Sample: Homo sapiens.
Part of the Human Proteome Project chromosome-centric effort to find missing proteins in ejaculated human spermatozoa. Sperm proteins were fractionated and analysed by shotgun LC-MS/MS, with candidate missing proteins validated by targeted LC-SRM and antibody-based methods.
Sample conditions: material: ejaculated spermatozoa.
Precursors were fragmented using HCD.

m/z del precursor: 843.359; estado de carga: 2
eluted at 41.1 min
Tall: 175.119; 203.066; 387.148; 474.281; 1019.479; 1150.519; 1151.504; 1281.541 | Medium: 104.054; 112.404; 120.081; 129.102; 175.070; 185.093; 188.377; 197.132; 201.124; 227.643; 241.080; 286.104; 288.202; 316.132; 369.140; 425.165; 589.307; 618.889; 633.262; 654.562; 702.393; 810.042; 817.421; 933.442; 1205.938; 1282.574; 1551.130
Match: SDTTMMSDDIDWLR, probability 99%
Elemental formula: C69H108N18O27S2; Theoretical neutral mass: 1684.7073 Da; Intensity explained: 62%; Protein match: A-kinase anchor protein 4 (AKAP4, Q5JQC9); Residues: 5-18; Taxon: Homo sapiens; Observed mass: 1684.703 Da
Peak identities: y_1 (175.119), y_2 (288.202), y_3 (474.281), y_4 (589.307), y_5 (702.393), y_6 (817.421), y_8 (1019.479), y_9 (1150.519), b_2 (203.066), b_3-18 (286.104), b_4-18 (387.148), a_2 (175.070), imm(M) (104.054)